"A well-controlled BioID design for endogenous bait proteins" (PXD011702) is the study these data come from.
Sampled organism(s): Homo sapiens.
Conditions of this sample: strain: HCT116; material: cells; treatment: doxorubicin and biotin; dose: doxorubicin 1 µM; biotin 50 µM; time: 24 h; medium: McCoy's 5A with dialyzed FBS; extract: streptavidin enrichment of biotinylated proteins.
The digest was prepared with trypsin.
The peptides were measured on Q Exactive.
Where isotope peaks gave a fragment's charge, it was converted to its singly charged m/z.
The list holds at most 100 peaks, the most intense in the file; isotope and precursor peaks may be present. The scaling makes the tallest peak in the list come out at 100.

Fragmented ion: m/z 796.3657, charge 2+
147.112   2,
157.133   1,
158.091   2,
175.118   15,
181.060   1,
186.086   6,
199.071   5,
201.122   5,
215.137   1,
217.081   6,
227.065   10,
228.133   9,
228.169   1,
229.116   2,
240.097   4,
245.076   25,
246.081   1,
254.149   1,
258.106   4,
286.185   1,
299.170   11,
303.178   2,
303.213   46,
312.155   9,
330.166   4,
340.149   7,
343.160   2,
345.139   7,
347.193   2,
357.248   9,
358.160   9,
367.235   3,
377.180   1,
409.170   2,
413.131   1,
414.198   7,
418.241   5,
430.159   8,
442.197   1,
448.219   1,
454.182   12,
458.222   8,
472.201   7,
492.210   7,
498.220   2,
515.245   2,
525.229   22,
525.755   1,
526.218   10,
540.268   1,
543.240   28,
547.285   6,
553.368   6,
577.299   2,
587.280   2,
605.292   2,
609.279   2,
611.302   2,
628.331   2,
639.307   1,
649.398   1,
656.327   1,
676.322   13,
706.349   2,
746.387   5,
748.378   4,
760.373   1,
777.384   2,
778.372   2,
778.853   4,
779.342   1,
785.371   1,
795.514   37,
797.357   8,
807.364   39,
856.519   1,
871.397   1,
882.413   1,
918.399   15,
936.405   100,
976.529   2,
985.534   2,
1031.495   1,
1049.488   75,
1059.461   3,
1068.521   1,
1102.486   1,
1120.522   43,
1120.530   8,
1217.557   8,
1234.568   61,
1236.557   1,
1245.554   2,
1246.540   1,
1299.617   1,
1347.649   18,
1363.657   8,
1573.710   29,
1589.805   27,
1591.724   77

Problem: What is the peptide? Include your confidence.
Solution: EDINAIEMEEDKR 99%

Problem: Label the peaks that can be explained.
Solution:
- y1, 175.118
- y2, 303.213
- y3, 418.241
- y4, 547.285
- y5, 676.322
- y6, 807.364
- y7, 936.405
- y8, 1049.488
- y9, 1120.530
- y10, 1234.568
- y11, 1347.649
- b2, 245.076
- b3, 358.160
- b4, 472.201
- b5, 543.240
- b6, 656.327
- b7, 785.371
- y1-17, 158.091
- y2-17, 286.185
- y7-18, 918.399
- y10-17^2+, 609.279
- b2-18, 227.065
- b3-18, 340.149
- b5-18, 525.229
- b5-17, 526.218
- a2, 217.081
- a3, 330.166
- a5, 515.245
- a6, 628.331
- parent, 1591.724
- int(NA), 186.086
- int(DI-28), 201.122
- int(IN), 228.133
- int(DI), 229.116
- int(INA), 299.170
- int(DIN), 343.160
- int(DINA), 414.198
- b2 isotope, 246.081

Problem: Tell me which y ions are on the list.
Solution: y1, y2, y3, y4, y5, y6, y7, y8, y9, y10 and y11.

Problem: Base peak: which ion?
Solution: At m/z 936.405: y7, corresponding to the last 7 residues (EMEEDKR), charge 1+.

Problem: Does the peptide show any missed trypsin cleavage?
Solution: Yes: after K12 (1 in all).